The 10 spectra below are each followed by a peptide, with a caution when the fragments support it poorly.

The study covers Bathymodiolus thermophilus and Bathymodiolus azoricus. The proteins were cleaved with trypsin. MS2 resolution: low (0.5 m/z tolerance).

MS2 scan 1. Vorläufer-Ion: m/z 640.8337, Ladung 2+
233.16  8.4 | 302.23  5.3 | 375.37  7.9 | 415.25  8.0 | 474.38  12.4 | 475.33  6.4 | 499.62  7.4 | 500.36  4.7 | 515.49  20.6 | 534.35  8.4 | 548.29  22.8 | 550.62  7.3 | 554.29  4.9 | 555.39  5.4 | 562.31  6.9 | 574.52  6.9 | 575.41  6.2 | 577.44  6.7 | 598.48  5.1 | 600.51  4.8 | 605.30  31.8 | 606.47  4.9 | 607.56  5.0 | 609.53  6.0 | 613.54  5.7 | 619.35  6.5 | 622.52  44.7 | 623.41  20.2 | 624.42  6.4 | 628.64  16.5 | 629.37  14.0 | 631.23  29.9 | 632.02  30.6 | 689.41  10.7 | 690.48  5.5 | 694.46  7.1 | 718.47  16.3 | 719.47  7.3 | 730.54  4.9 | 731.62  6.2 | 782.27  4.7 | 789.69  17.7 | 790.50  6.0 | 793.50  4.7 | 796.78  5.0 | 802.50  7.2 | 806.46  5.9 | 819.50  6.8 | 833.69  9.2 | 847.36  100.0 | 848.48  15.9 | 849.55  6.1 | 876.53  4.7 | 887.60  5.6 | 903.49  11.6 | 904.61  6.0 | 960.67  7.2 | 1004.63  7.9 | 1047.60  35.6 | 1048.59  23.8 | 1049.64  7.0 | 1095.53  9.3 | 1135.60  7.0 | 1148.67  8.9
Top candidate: MTSIELMVVEK at M+1 - 90%
Calculated monoisotopic mass: 1278.6563 Da
Peak annotations:
- 233.16: b2
- 302.23: b3-H2O
- 375.37: y3
- 415.25: b4-H2O
- 474.38: y4
- 515.49: y9-H2O(2+)
- 562.31: b5
- 605.30: y5
- 606.47: y5 isotope
- 631.23: prec-H2O(2+)
- 718.47: y6
- 719.47: y6 isotope
- 806.46: b7
- 847.36: y7
- 848.48: y7 isotope
- 887.60: b8-H2O
- 960.67: y8
- 1004.63: b9
- 1047.60: y9
- 1048.59: y9 isotope
- 1148.67: y10

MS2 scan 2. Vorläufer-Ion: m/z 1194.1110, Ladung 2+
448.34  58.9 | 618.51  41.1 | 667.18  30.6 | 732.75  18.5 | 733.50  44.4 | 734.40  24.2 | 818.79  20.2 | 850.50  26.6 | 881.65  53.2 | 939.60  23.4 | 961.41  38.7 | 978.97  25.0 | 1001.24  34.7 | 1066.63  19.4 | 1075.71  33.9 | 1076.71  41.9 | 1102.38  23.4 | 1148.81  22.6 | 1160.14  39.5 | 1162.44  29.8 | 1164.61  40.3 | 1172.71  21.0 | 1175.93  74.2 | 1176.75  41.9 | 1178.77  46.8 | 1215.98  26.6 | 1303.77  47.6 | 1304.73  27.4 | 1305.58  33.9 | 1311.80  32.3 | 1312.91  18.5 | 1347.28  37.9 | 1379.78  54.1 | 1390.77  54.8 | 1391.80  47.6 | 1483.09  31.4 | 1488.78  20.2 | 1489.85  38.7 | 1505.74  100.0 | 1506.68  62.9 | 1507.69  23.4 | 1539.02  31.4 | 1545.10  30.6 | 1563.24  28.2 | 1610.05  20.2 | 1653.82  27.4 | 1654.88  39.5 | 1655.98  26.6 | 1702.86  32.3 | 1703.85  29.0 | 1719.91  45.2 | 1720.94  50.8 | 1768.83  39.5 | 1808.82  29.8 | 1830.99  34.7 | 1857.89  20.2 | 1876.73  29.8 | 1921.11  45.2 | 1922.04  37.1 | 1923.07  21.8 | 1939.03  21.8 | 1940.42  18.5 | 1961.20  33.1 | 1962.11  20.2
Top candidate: IAQLLQTLDSNNNLDDGIDVSK at M+1 - 99%
Calculated monoisotopic mass: 2385.2023 Da
Peak annotations:
- 448.34: y4
- 618.51: y6
- 733.50: y7
- 734.40: y7 isotope
- 881.65: b8
- 1066.63: b10-NH3
- 1075.71: y10
- 1172.71: y11-NH3
- 1303.77: y12
- 1304.73: y12 isotope
- 1311.80: b12
- 1312.91: b12 isotope
- 1390.77: y13
- 1391.80: y13 isotope
- 1488.78: y14-NH3
- 1505.74: y14
- 1506.68: y14 isotope
- 1539.02: b14
- 1653.82: b15
- 1719.91: y16
- 1720.94: y16 isotope
- 1768.83: b16
- 1921.11: b18-H2O
- 1922.04: b18-H2O isotope
- 1939.03: b18
- 1961.20: y18
- 1962.11: y18 isotope

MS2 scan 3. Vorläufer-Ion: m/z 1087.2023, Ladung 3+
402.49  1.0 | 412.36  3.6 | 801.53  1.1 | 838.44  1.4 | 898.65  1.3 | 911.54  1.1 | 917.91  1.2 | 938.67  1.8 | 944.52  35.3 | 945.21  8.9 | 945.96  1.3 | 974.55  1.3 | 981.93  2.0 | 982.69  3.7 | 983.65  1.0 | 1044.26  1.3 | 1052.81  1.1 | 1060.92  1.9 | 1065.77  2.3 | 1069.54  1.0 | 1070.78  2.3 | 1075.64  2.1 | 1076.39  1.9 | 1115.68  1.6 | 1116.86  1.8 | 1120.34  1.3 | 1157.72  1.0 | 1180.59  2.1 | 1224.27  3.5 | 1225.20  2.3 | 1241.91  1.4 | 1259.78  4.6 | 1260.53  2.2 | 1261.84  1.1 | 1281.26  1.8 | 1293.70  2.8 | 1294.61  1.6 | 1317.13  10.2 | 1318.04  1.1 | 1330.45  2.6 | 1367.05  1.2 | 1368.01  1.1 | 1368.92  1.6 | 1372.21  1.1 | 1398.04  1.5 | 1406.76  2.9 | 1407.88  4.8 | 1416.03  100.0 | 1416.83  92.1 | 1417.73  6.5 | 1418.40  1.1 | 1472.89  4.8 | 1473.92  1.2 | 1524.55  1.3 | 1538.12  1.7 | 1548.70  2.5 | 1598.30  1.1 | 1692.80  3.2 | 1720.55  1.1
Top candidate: NTTIPTNASQTFSTAADN[Deamidated]QSAVTVHVLQGER - 40% / NTTIPTNASQ[Deamidated]TFSTAADNQSAVTVHVLQGER - 20% / NTTIPTNASQTFSTAADNQ[Deamidated]SAVTVHVLQGER - 15% / NTTIPTNASQTFSTAADNQSAVTVHVLQ[Deamidated]GER - 10%
Peak annotations for the leading candidate:
- 412.36: b4-H2O
- 944.52: y27(3+)
- 1180.59: y22(2+)
- 1224.27: y23(2+)
- 1317.13: y25(2+)
- 1416.03: y27(2+)

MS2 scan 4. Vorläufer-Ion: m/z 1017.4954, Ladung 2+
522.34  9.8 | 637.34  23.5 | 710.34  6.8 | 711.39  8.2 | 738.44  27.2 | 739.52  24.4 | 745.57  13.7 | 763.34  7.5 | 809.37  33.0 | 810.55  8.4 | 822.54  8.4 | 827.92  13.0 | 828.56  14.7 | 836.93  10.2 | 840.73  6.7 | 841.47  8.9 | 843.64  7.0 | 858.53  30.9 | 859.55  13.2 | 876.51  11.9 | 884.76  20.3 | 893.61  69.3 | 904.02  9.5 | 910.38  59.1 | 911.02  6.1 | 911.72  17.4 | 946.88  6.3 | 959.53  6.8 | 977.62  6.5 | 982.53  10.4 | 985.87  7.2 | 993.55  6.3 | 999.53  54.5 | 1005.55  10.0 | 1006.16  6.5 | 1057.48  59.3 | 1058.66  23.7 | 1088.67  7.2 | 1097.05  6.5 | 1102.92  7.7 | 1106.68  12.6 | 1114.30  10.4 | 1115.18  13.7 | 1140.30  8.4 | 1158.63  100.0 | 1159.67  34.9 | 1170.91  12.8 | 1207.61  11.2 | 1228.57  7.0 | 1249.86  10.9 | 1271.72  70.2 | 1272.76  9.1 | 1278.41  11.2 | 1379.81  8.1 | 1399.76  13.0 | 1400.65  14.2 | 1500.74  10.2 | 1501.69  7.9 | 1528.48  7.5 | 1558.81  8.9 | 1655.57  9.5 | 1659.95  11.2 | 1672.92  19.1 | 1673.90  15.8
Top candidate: FTLN[Deamidated]GTQLTFTATDFEAR - 70% / FTLNGTQ[Deamidated]LTFTATDFEAR - 15%
Peak annotations for the leading candidate:
- 522.34: y4
- 637.34: y5
- 738.44: y6
- 763.34: b7
- 809.37: y7
- 810.55: y7 isotope
- 827.92: y15-H2O(2+)
- 836.93: y15(2+)
- 858.53: b8-H2O
- 876.51: b8
- 893.61: y16(2+)
- 910.38: y8
- 959.53: b9-H2O
- 977.62: b9
- 1057.48: y9
- 1058.66: y9 isotope
- 1106.68: b10-H2O
- 1158.63: y10
- 1159.67: y10 isotope
- 1207.61: b11-H2O
- 1271.72: y11
- 1272.76: y11 isotope
- 1379.81: b13-H2O
- 1399.76: y12
- 1400.65: y12 isotope
- 1500.74: y13
- 1501.69: y13 isotope
- 1659.95: b15
- 1672.92: y15
- 1673.90: y15 isotope

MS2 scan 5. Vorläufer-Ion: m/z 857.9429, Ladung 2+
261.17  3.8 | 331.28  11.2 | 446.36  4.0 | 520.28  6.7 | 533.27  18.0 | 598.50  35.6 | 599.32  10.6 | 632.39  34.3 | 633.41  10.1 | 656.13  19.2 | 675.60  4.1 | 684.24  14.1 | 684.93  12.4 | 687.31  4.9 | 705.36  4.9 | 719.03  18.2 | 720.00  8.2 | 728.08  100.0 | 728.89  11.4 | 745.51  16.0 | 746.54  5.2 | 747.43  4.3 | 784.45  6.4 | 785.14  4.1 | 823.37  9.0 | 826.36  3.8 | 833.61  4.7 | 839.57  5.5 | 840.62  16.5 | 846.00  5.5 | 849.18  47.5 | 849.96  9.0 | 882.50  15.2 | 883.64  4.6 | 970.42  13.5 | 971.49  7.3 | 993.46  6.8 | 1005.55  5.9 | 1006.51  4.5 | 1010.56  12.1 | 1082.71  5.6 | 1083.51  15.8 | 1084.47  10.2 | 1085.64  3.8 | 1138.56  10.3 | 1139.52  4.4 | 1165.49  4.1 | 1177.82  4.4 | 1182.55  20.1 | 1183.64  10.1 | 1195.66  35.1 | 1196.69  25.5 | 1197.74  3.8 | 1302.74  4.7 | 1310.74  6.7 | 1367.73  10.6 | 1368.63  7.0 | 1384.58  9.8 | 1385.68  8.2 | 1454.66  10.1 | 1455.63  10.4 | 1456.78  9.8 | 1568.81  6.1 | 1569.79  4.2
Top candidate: FISGN[Deamidated]GGAQHIVSDALK - 99%
Calculated monoisotopic mass: 1713.8686 Da
Precursor mass error: +1.5 ppm
Peak annotations:
- 261.17: b2
- 331.28: y3
- 446.36: y4
- 520.28: b5
- 533.27: y5
- 598.50: y12(2+)
- 632.39: y6
- 633.41: y6 isotope
- 656.13: y13(2+)
- 687.31: b8-H2O
- 705.36: b8
- 719.03: y15-H2O(2+)
- 728.08: y15(2+)
- 745.51: y7
- 746.54: y7 isotope
- 784.45: y16(2+)
- 849.18: prec-H2O(2+)
- 882.50: y8
- 883.64: y8 isotope
- 970.42: b10
- 971.49: b10 isotope
- 993.46: y9-NH3
- 1010.56: y9
- 1083.51: b11
- 1084.47: b11 isotope
- 1138.56: y11
- 1139.52: y11 isotope
- 1165.49: b12-NH3
- 1182.55: b12
- 1183.64: b12 isotope
- 1195.66: y12
- 1196.69: y12 isotope
- 1310.74: y13
- 1367.73: y14
- 1368.63: y14 isotope
- 1384.58: b14
- 1385.68: b14 isotope
- 1454.66: y15
- 1455.63: b15
- 1456.78: b15 isotope
- 1568.81: b16
- 1569.79: b16 isotope

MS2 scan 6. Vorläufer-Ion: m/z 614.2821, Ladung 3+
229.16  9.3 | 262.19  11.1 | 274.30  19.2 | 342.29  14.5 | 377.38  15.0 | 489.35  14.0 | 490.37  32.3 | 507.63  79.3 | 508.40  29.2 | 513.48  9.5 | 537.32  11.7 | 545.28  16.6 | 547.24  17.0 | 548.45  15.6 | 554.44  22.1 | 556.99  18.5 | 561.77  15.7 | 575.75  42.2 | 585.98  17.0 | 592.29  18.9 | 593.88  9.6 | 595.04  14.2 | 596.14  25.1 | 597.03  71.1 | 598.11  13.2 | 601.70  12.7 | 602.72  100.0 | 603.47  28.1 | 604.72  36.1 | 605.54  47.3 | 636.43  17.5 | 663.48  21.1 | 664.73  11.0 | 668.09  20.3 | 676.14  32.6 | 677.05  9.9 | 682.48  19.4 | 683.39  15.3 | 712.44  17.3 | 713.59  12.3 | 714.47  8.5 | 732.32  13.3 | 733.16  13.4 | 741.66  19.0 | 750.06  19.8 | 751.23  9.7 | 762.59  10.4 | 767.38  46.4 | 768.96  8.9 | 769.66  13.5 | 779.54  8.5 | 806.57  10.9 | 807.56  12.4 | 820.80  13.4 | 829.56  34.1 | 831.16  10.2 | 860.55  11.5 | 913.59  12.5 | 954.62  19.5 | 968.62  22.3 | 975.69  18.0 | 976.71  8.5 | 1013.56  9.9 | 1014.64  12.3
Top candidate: NNLFFDENNNQIDSR at M+1 - 99%
Calculated monoisotopic mass: 1838.8184 Da
Peak annotations:
- 229.16: b2
- 262.19: y2
- 342.29: b3
- 490.37: y4
- 545.28: y9(2+)
- 602.72: y10(2+)
- 636.43: b5
- 676.14: b11(2+) or y11(2+)
- 732.32: y6
- 750.06: y12(2+)
- 806.57: y13(2+)

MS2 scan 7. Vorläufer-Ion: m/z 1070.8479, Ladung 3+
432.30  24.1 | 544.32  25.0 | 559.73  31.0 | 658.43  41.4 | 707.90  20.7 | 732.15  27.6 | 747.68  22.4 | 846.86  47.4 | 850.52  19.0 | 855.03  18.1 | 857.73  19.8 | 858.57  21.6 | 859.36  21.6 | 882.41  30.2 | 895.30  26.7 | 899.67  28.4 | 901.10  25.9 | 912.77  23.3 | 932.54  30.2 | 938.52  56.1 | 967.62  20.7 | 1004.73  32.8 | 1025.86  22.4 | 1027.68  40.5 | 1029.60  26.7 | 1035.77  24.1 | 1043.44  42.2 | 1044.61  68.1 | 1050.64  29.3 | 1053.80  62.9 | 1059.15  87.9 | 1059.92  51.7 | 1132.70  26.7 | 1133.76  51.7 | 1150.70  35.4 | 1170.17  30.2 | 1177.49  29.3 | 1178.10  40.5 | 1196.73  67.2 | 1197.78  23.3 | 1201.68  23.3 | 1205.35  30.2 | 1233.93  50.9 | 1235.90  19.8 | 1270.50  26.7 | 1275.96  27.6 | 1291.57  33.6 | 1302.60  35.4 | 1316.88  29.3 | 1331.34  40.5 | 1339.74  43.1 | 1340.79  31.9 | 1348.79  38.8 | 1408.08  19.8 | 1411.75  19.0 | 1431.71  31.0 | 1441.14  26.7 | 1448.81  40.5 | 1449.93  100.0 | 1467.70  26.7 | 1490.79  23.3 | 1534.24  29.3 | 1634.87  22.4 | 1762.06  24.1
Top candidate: ISNDKDALGENDNDFLTNTEQQ[Deamidated]TITATLK - 30% / ISNDKDALGENDNDFLTN[Deamidated]TEQQTITATLK - 20% / ISNDKDALGENDN[Deamidated]DFLTNTEQQTITATLK - 20% / ISNDKDALGENDNDFLTNTEQ[Deamidated]QTITATLK - 15%
Peak annotations for the leading candidate:
- 432.30: y4
- 747.68: y7
- 858.57: y8-H2O
- 1004.73: y9
- 1027.68: y18(2+)
- 1133.76: y10
- 1177.49: y21(2+)
- 1339.74: b24(2+)
- 1348.79: y12
- 1448.81: y26(2+)
- 1449.93: y13
- 1762.06: b16

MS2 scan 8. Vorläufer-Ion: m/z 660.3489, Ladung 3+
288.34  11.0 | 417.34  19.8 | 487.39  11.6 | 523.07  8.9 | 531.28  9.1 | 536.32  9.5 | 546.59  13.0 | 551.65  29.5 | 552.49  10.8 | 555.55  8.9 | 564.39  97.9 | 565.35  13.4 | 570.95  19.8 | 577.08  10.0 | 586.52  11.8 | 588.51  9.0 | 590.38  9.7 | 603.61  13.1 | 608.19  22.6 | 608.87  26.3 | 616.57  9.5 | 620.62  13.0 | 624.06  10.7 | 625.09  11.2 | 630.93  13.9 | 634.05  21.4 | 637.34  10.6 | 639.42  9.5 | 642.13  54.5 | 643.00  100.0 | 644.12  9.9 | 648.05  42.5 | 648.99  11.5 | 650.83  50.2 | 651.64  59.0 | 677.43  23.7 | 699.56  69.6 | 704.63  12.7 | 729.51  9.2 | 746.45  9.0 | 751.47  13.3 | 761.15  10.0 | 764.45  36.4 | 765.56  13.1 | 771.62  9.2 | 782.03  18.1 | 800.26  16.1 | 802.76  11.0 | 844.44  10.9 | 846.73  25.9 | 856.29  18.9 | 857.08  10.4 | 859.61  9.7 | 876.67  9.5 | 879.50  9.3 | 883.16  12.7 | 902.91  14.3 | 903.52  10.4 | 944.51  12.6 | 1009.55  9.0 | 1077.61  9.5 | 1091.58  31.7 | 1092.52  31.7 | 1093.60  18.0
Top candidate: N[Deamidated]GLKTESIEELSIFELR - 95%
Calculated monoisotopic mass: 1978.0259 Da
Precursor mass error: -0.5 ppm
Peak annotations:
- 288.34: y2
- 417.34: y3
- 487.39: b9(2+) or a5
- 564.39: y4
- 565.35: y4 isotope
- 625.09: y10(2+)
- 643.00: b12-H2O(2+)
- 651.64: b12(2+)
- 677.43: y5
- 699.56: b13-H2O(2+)
- 746.45: y6-H2O
- 764.45: y6
- 765.56: y6 isotope
- 782.03: b14(2+)
- 844.44: b8
- 846.73: b15(2+)
- 902.91: b16(2+)

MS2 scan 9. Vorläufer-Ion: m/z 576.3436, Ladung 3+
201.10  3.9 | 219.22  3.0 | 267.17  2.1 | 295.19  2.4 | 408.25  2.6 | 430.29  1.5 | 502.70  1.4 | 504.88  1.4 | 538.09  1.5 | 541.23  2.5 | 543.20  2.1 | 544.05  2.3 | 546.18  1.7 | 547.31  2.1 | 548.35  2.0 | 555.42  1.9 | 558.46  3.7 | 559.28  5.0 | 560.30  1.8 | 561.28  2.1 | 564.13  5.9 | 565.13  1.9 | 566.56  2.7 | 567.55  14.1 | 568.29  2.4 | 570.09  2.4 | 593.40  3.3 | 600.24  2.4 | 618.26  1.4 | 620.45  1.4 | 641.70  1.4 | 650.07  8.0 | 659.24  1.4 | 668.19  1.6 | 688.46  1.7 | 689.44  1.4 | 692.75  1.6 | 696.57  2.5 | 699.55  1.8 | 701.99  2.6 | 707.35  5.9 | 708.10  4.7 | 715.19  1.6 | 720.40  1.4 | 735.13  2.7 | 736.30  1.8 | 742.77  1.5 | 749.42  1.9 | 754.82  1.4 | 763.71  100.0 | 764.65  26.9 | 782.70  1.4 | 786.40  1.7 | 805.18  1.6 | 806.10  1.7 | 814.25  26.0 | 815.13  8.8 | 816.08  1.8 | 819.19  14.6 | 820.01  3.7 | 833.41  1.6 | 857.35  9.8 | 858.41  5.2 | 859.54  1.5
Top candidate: VTGGLLVQDKDLGIIGK at M+1 - 99%
Calculated monoisotopic mass: 1725.0036 Da
Peak annotations:
- 201.10: b2
- 541.23: b6
- 544.05: y10(2+)
- 593.40: y11(2+)
- 650.07: y12(2+)
- 735.13: y14(2+)
- 763.71: y15(2+)
- 814.25: y16(2+)

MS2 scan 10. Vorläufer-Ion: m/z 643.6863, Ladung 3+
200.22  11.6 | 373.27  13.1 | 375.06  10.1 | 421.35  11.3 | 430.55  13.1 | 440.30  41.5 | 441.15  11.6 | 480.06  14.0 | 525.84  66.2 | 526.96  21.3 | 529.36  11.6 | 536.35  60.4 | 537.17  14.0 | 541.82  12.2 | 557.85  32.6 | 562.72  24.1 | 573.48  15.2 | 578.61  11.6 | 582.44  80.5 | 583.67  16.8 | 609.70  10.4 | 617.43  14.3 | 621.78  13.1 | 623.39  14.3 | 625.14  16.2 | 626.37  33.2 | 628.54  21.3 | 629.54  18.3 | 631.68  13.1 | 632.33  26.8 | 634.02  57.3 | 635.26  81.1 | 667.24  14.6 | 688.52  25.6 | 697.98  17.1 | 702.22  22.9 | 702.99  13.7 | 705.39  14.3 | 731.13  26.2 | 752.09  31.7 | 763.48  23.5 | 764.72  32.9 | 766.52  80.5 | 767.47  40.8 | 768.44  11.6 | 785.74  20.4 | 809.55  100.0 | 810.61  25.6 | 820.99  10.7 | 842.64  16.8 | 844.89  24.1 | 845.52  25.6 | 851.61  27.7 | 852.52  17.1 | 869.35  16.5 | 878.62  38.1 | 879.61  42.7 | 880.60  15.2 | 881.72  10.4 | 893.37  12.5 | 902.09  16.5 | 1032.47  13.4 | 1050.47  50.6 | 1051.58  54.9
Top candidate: NLKLPSLLN[Deamidated]GDQVDFVR - 99%
Calculated monoisotopic mass: 1928.0367 Da
Precursor mass error: +0.2 ppm
Peak annotations:
- 200.22: a2
- 421.35: y3
- 440.30: b8(2+)
- 525.84: y9(2+)
- 536.35: y4
- 537.17: y4 isotope
- 582.44: y10(2+)
- 617.43: y5-H2O
- 635.26: y5
- 688.52: b13-H2O(2+)
- 731.13: y13(2+)
- 763.48: y6
- 766.52: b7
- 767.47: b7 isotope
- 851.61: y15(2+)
- 878.62: y7
- 879.61: b8
- 880.60: b8 isotope
- 1050.47: y9
- 1051.58: b10